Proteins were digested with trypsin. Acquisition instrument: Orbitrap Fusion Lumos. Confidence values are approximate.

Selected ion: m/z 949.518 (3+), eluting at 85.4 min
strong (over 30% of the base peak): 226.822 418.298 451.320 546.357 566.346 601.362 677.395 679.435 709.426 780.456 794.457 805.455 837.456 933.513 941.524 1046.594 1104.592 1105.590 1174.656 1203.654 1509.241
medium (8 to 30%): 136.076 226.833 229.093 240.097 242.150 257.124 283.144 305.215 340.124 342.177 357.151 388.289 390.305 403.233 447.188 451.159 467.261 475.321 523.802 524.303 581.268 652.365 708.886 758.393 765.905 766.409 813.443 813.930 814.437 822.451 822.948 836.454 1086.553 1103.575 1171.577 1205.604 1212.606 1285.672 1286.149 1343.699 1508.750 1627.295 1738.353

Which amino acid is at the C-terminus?
K = lysine.

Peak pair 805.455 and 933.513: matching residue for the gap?
Delta = 128.058; match: glutamine (Q) (residue mass 128.059).

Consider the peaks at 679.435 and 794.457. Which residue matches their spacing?
Gap 115.022: aspartate (D), residue mass 115.027.

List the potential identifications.
- (tmtpro)-LQMQQLQQNNIVYFDLDK(tmtpro)	firm, 99%

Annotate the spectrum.
- b5, 933.513
- b2, 546.357
- y1, 451.320
- y2, 566.346
- b6, 1046.594
- b4, 805.455
- y4, 794.457
- y5, 941.524
- y6 13C, 1105.590
- y6, 1104.592
- b1, 418.298
- y3, 679.435
- b7, 1174.656
- b3, 677.395
- y7, 1203.654
- immonium Y, 136.076
- cleaved tag, 305.215
- int(NN), 229.093
- int(NNI), 342.177
- int(QQ), 257.124
- int(QL), 242.150
- int(QNN), 357.151
- a1, 390.305

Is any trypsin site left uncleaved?
Missed cleavages: none.